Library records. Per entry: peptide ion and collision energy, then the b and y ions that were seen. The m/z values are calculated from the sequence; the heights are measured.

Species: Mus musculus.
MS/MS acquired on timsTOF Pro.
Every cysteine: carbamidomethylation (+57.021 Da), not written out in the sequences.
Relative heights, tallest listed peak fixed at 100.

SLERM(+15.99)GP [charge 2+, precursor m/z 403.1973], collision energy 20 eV
320.127	38	y3
330.166	22	b3
476.229	24	y4
486.267	23	b4
605.271	100	y5
633.302	22	b5
690.324	34	b6
718.355	23	y6

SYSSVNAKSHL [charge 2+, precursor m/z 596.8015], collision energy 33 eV
338.135	39	b3
356.193	25	y3
484.288	24	y4
555.325	33	y5
638.278	38	b6
669.368	100	y6
709.315	10	b7
768.436	42	y7
855.468	67	y8
924.442	42	b9
942.500	81	y9
1061.501	42	b10

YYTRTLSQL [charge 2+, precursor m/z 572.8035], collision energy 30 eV
327.134	42	b2
347.193	29	y3
584.283	23	b4
685.330	48	b5
798.414	77	b6
818.473	100	y7
885.446	31	b7
981.536	55	y8
1013.505	53	b8

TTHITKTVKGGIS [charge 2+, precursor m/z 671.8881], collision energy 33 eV
340.162	75	b3
453.246	96	b4
461.272	16	y5
554.293	100	b5
560.340	98	y6
682.388	73	b6
789.483	100	y8
890.531	45	y9
1003.615	47	y10

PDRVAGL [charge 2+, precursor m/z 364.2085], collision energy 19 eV
369.188	9	b3
468.257	17	b4
515.330	21	y5
539.294	37	b5
596.315	36	b6
630.357	100	y6

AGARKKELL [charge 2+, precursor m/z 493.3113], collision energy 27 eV
484.299	68	b5
502.324	51	y4
612.394	100	b6
741.437	71	b7
786.520	35	y6
854.521	30	b8
857.557	7	y7
914.578	14	y8

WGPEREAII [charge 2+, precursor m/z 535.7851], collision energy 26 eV
341.161	46	b3
470.203	42	b4
601.367	14	y5
626.305	51	b5
730.409	30	y6
755.347	26	b6
826.384	39	b7
827.462	33	y7
884.484	100	y8
939.468	39	b8

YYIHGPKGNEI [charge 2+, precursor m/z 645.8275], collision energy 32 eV
327.134	77	b2
577.277	62	b4
634.298	100	b5
657.357	51	y6
714.378	91	y7
851.437	46	y8
859.446	59	b7
964.521	52	y9

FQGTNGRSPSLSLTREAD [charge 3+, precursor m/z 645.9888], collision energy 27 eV
381.188	27	b7++
573.289	59	b11++
588.299	45	y11++
591.273	13	y5
616.805	49	b12++
694.860	35	y13++
704.357	29	y6
723.870	45	b14++
751.882	32	y14++
791.389	28	y7
802.405	35	y15++
830.916	100	y16++
894.945	19	y17++
904.473	20	y8
991.505	13	y9

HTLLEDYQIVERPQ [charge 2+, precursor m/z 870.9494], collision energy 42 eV
352.198	72	b3
400.230	17	y3
465.282	100	b4
529.273	28	y4
594.325	44	b5
628.341	59	y5
709.352	44	b6
741.425	97	y6
869.484	42	y7
872.415	76	b7
1000.473	34	b8
1032.547	28	y8

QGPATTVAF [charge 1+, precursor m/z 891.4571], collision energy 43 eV
336.192	39	y3
354.177	39	b4
437.239	23	y4
455.225	26	b5
538.287	61	y5
556.273	48	b6
655.341	100	b7
706.377	31	y7
726.378	90	b8
763.398	35	y8

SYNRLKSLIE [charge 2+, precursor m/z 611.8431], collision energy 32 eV
374.229	59	y3
461.261	47	y4
521.247	91	b4
589.356	72	y5
634.331	79	b5
702.440	100	y6
762.426	82	b6
849.458	75	b7
962.542	93	b8
972.584	40	y8

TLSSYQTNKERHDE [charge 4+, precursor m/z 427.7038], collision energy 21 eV
400.146	36	y3
407.196	36	y6++
464.218	27	y7++
514.741	67	y8++
552.266	5	b5
556.247	27	y4
578.771	64	y9++
660.302	72	y10++
685.290	9	y5
703.818	100	y11++
747.334	93	y12++
813.385	15	y6
927.428	19	y7
1028.476	4	y8